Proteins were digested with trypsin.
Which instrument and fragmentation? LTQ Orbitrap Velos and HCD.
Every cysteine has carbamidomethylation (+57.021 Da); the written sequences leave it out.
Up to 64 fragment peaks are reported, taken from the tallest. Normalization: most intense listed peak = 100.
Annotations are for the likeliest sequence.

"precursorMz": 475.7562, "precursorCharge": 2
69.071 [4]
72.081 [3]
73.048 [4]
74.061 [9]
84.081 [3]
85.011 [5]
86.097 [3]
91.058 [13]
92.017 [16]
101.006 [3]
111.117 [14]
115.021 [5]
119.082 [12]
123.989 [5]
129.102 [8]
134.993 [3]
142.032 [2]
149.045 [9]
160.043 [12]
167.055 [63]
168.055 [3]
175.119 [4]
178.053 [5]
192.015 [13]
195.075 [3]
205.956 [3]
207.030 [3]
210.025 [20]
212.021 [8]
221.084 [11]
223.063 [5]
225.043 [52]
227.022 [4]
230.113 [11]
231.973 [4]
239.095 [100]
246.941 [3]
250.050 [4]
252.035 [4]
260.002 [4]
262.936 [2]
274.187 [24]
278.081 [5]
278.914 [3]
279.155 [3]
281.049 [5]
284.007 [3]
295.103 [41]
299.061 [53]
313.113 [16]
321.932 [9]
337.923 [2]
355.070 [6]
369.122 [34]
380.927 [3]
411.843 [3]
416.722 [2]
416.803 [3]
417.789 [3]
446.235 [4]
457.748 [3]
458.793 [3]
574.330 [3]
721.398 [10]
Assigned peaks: 175.119 -> y1+; 274.187 -> y2+; 446.235 -> y4+; 574.330 -> y5+; 721.398 -> y6+; 230.113 -> b2+; 279.155 -> y5-NH3++; 416.722 -> y7-NH3++; 74.061 -> a1+; 72.081 -> immonium V; 84.081 -> immonium K-NH3
Proposed peptides: {"TQFKGDVR": "very likely"}
Mods: none; Theoretical neutral mass: 949.4981 Da; Intensity explained: 11%; Bonds covered: 5 of 7; Order taken from the database: T1-Q2, G5-D6